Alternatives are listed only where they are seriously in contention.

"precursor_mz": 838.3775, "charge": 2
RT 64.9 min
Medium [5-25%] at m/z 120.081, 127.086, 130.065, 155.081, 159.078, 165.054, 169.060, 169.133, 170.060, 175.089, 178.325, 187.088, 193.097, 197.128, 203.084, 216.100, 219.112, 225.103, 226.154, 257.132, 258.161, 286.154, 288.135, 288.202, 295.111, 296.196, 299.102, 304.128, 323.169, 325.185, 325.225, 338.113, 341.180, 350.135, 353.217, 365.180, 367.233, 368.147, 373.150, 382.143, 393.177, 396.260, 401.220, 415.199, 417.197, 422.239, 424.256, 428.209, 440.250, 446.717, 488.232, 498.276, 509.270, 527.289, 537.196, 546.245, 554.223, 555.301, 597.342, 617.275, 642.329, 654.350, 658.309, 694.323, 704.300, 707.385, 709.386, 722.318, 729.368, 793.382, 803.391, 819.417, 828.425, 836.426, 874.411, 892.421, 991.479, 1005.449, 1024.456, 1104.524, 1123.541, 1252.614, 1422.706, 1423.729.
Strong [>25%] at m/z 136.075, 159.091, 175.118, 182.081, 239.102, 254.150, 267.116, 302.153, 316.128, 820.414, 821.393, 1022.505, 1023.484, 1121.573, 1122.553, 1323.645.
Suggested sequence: YMSSGPVVAMVWEGY
Reliability: high, 99%
Alternatives: none
PTMs: none
Calculated mass: 1674.7422 Da
Precursor mass error: -1.0 ppm
Bonds covered: 9 of 14
Source protein: Nucleoside diphosphate kinase, mitochondrial (NME4, O00746)
Neutral mass: 1674.740 Da
Cleavage: one end was not made by the enzyme
Residues the ladder does not order: Y1-M2, S4-V7, M10-V11
Ions assigned: Imm-Y at 136.075, Imm-W at 159.091, y1+ at 182.081, y2+ at 239.102, int GPV at 254.150, a2+ at 267.116, b2+ at 295.111, int PVV at 296.196, int VAM at 302.153, int SGPV at 341.180, y3-H2O+ at 350.135, int GPVV at 353.217, int PVVA at 367.233, y3+ at 368.147, int WEG at 373.150, b3+ at 382.143, int VVAM at 401.220, int VWE at 415.199, int MVW at 417.197, int AMVW at 488.232, int PVVAM at 498.276, y4+ at 554.223, int PVVAMV at 597.342, a7+ at 694.323, b7-H2O+ at 704.300, b7+ at 722.318, b8+ at 821.393, b9-H2O+ at 874.411, b9+ at 892.421, b10-H2O+ at 1005.449, b11-H2O+ at 1104.524

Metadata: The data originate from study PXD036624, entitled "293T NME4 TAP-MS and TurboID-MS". The sample derives from Homo sapiens. Experimental condition: strain: HEK293T; material: cells; treatment: bait: NME4. Cleavage enzyme: trypsin. MS2 spectra: HCD, acquired on Q Exactive HF.